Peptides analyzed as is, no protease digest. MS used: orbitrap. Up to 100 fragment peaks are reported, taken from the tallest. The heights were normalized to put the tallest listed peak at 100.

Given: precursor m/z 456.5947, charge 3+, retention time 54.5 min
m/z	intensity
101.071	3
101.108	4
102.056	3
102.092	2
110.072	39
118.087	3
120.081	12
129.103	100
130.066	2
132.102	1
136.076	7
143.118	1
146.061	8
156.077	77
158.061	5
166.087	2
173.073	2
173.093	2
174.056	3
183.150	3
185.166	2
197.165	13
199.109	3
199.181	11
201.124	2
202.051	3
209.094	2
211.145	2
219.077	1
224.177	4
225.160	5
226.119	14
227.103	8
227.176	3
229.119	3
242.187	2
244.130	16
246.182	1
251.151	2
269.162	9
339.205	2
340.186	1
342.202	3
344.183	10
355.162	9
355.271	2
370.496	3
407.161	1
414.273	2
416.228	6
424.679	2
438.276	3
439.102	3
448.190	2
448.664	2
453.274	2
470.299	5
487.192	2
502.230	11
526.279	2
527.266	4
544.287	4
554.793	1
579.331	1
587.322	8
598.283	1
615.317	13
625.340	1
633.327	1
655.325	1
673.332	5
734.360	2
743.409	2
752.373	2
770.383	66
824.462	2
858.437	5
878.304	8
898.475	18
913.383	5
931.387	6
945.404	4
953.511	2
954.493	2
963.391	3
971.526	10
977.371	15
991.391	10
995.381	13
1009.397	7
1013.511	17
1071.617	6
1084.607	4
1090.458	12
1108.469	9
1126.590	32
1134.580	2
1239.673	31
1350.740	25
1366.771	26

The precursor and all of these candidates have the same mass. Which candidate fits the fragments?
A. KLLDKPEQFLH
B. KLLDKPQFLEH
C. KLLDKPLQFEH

A, i.e. KLLDKPEQFLH.

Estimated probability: 99%
Annotated peaks:
156.077: y1
770.383: y6
110.072: Imm-H
1126.590: y9
1239.673: y10
898.475: y7
1013.511: y8
244.130: internal DK
615.317: internal PEQFL
120.081: Imm-F
199.181: internal LL-CO
502.230: internal PEQF
269.162: y2
355.162: internal PEQ
227.103: internal PE
416.228: y3
673.332: y5
470.299: b4
225.160: b2-NH3
527.266: y4-NH3
544.287: y4
224.177: b2-H2O
101.108: a1
227.176: internal LL
102.056: Imm-E
229.119: internal LD
199.109: internal PE-CO
101.071: Imm-Q
342.202: internal LLD
242.187: b2
453.274: b4-NH3
251.151: y2-H2O
752.373: y6-H2O
355.271: b3
209.094: internal PE-H2O
526.279: y4-H2O
201.124: internal LD-CO
554.793: y9-H2O^2
655.325: y5-H2O